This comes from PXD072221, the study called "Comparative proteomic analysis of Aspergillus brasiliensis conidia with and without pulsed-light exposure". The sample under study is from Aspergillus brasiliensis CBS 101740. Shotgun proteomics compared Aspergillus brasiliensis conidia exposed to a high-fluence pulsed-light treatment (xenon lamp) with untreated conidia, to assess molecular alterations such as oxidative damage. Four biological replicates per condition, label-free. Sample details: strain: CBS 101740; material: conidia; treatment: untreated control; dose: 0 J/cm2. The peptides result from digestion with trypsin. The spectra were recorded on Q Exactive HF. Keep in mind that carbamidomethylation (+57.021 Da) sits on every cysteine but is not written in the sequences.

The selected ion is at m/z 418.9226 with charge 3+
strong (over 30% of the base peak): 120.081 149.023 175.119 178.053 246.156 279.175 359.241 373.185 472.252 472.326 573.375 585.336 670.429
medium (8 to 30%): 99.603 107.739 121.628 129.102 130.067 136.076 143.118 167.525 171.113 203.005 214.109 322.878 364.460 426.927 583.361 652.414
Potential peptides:
* TDRVLPTLIAR: 99%
Mods: none | Formula: C55H99N17O16 | Monoisotopic mass: 1253.7456 Da | Precursor error: +0.3 ppm | Share of listed intensity explained: 44% | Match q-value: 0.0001 | Taxon: Aspergillus brasiliensis | Observed mass: 1253.746 Da | Residues the ladder does not order: T1-R3
Peak identities:
b5 585.336
y3 359.241
b4 472.252
y4 472.326
y1 175.119
b3 373.185
y2 246.156
y5 573.375
y6 670.429
y6-H2O 652.414